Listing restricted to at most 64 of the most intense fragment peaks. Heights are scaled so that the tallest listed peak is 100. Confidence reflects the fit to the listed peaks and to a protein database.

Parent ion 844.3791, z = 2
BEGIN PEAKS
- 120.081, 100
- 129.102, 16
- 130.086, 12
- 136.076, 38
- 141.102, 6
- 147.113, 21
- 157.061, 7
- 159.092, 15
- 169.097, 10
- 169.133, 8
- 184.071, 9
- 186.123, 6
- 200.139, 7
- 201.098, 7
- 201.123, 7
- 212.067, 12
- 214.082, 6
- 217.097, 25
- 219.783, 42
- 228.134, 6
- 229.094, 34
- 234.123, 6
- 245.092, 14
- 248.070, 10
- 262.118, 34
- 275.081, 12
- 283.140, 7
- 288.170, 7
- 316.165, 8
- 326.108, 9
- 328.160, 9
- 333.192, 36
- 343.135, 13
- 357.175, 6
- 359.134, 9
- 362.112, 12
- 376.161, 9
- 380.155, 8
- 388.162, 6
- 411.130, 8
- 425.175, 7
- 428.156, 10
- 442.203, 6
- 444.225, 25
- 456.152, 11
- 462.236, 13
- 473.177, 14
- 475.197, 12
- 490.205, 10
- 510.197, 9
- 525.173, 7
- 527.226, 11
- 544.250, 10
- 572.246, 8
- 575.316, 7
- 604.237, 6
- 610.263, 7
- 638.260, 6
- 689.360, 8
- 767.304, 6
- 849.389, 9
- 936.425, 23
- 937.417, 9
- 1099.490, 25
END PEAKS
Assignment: FNNNVYSC[+57.0215]NIEWK
Conf.: confident, 99%
Modified residues: carbamidomethylation on C8 | Elemental formula: C75H106N20O23S | Theoretical neutral mass: 1686.7460 Da | Explained intensity: 71% | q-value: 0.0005 | Protein match: Erythrocyte membrane-associated antigen (PF3D7_0703500, Q8IC35) | Residues: 908-920 | Organism: Plasmodium falciparum | Neutral mass: 1686.744 Da
Fragment matches:
BEGIN PEAKS
- 120.081, 100 "imm. F"
- 129.102, 16 "y1-H2O"
- 130.086, 12 "y1-NH3"
- 136.076, 38 "imm. Y"
- 141.102, 6 "unknown"
- 147.113, 21 "y1"
- 157.061, 7 "unknown"
- 159.092, 15 "imm. W"
- 169.097, 10 "unknown"
- 169.133, 8 "unknown"
- 184.071, 9 "unknown"
- 186.123, 6 "unknown"
- 200.139, 7 "int(NI-CO)"
- 201.098, 7 "int(NN-CO)"
- 201.123, 7 "unknown"
- 212.067, 12 "unknown"
- 214.082, 6 "unknown"
- 217.097, 25 "unknown"
- 219.783, 42 "unknown"
- 228.134, 6 "int(NI)"
- 229.094, 34 "int(NN)"
- 234.123, 6 "a2"
- 245.092, 14 "b2-NH3"
- 248.070, 10 "int(SC[+57.0215])"
- 262.118, 34 "b2"
- 275.081, 12 "int(C[+57.0215]N)"
- 283.140, 7 "unknown"
- 288.170, 7 "unknown"
- 316.165, 8 "y2-NH3"
- 326.108, 9 "unknown"
- 328.160, 9 "int(NNV)"
- 333.192, 36 "y2"
- 343.135, 13 "int(NNN)"
- 357.175, 6 "int(NIE)"
- 359.134, 9 "b3-NH3"
- 362.112, 12 "int(SC[+57.0215]N)"
- 376.161, 9 "b3"
- 380.155, 8 "unknown"
- 388.162, 6 "int(C[+57.0215]NI)"
- 411.130, 8 "int(YSC[+57.0215])"
- 425.175, 7 "unknown"
- 428.156, 10 "unknown"
- 442.203, 6 "int(NNNV)"
- 444.225, 25 "y3-H2O"
- 456.152, 11 "unknown"
- 462.236, 13 "y3"
- 473.177, 14 "b4-NH3"
- 475.197, 12 "int(SC[+57.0215]NI)"
- 490.205, 10 "b4"
- 510.197, 9 "unknown"
- 525.173, 7 "int(YSC[+57.0215]N)"
- 527.226, 11 "unknown"
- 544.250, 10 "unknown"
- 572.246, 8 "b5-NH3"
- 575.316, 7 "y4"
- 604.237, 6 "unknown"
- 610.263, 7 "unknown"
- 638.260, 6 "unknown"
- 689.360, 8 "y5"
- 767.304, 6 "unknown"
- 849.389, 9 "y6"
- 936.425, 23 "y7"
- 937.417, 9 "unknown"
- 1099.490, 25 "y8"
END PEAKS

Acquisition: The sample is from Plasmodium falciparum 3D7. Sample conditions: genotype: episomal PfRbx1-myc expression; treatment: Myc-Trap immunoprecipitation; extract: anti-Myc immunoprecipitate eluate. The enzyme used for digestion was trypsin. How were the spectra acquired? On Q Exactive HF, using HCD.